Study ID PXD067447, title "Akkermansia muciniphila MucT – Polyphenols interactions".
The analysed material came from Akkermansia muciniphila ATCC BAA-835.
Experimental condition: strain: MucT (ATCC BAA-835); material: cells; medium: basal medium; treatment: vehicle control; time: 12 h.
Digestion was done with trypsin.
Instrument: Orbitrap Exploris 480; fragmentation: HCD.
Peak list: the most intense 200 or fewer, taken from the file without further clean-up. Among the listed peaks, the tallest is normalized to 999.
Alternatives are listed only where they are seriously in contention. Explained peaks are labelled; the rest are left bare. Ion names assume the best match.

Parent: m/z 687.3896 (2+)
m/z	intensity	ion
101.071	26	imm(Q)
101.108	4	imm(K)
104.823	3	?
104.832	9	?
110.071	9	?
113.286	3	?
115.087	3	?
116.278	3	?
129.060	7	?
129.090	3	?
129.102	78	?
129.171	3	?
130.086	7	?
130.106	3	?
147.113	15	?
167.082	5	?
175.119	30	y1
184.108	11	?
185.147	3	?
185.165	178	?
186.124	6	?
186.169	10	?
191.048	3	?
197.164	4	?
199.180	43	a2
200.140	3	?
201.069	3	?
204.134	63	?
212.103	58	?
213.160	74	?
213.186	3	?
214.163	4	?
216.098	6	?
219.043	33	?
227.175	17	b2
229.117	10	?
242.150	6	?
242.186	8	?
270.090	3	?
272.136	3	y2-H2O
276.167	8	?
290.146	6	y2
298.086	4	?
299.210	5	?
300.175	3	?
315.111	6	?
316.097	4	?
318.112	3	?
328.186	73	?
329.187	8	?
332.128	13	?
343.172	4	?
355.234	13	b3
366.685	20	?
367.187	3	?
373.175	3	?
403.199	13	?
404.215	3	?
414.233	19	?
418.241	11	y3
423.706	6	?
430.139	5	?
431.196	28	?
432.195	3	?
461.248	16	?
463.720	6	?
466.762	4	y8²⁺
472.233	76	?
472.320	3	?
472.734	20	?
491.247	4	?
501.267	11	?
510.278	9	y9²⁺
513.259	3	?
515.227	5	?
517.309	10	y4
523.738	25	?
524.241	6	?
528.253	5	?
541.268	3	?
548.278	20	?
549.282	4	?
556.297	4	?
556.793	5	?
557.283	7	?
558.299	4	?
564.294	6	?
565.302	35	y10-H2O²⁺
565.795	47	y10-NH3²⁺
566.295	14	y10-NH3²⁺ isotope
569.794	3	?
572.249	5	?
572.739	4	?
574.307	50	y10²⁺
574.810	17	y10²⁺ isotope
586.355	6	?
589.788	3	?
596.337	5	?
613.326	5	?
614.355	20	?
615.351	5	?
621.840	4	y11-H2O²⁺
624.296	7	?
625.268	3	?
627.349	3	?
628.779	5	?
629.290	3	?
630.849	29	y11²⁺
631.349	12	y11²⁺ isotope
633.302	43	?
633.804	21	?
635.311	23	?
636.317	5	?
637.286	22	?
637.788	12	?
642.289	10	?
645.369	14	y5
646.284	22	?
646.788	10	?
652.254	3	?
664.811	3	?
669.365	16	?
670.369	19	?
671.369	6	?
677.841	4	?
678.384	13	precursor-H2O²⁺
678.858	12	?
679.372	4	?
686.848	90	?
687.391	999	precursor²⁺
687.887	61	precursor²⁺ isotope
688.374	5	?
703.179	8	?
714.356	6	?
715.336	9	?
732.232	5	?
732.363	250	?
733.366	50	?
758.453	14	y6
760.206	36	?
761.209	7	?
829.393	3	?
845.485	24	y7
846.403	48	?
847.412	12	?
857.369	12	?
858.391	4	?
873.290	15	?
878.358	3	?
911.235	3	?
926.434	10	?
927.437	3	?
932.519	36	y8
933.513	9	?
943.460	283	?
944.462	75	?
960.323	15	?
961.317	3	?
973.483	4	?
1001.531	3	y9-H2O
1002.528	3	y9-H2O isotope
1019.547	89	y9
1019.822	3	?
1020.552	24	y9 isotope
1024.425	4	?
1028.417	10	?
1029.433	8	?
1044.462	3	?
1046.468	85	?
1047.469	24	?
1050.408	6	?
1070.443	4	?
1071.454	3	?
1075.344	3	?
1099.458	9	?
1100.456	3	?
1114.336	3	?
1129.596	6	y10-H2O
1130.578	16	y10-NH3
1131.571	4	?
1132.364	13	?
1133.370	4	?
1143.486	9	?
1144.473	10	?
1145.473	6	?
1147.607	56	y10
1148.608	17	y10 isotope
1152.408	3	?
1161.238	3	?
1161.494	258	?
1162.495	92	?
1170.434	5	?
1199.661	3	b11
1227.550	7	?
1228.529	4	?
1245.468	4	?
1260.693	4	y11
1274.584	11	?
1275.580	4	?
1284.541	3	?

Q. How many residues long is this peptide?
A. A total of 12 residues.

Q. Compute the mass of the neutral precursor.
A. From (m/z − 1.00728) × 2 we get 1372.765 Da.

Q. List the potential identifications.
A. LLQSSSLQVKDR (confidence 99%)
Likely co-fragmented peptide: VIDCPNPSSGQTR, 2+, precursor 687.33. Ions: 213.16 = b2, 276.17 = y2, 328.19 = b3, 431.20 = b4, 461.25 = y4, 548.28 = y5, 635.31 = y6, 642.29 = b6, 732.36 = y7, 846.40 = y8, 943.46 = y9, 1046.47 = y10, 1161.49 = y11, 1274.58 = y12